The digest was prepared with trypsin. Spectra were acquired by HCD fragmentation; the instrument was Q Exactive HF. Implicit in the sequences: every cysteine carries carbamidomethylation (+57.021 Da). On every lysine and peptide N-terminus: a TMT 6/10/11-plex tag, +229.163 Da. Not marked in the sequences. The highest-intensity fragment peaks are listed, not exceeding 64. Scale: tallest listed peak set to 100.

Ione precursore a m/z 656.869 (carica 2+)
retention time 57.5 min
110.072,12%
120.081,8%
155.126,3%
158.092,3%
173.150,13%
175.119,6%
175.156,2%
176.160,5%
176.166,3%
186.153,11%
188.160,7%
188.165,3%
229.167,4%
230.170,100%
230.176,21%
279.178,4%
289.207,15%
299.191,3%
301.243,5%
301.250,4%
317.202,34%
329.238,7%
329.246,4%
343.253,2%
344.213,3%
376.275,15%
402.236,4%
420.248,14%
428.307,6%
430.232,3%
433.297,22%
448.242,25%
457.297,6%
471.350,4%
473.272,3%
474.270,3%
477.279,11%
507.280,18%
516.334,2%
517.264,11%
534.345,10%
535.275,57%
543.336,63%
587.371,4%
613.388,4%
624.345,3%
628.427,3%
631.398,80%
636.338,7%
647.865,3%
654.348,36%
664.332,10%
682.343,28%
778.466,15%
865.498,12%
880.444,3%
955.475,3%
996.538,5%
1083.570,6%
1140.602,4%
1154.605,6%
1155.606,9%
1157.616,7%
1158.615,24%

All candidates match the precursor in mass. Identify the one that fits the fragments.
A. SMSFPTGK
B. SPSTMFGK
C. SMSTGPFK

A, that is, SMSFPTGK.

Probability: 0.99
Fragment assignments:
F immonium	120.08
whole tag	230.17
a1	289.21
b1	317.20
y1	376.28
a2	420.25
b2-H2O	430.23
y2	433.30
b2	448.24
a3	507.28
y3-H2O	516.33
b3-H2O	517.26
y3	534.35
b3	535.28
y4-H2O	613.39
y4	631.40
parent-H2O^2	647.87
a4	654.35
b4-H2O	664.33
b4	682.34
y5	778.47
y6	865.50
b6	880.44
y7	996.54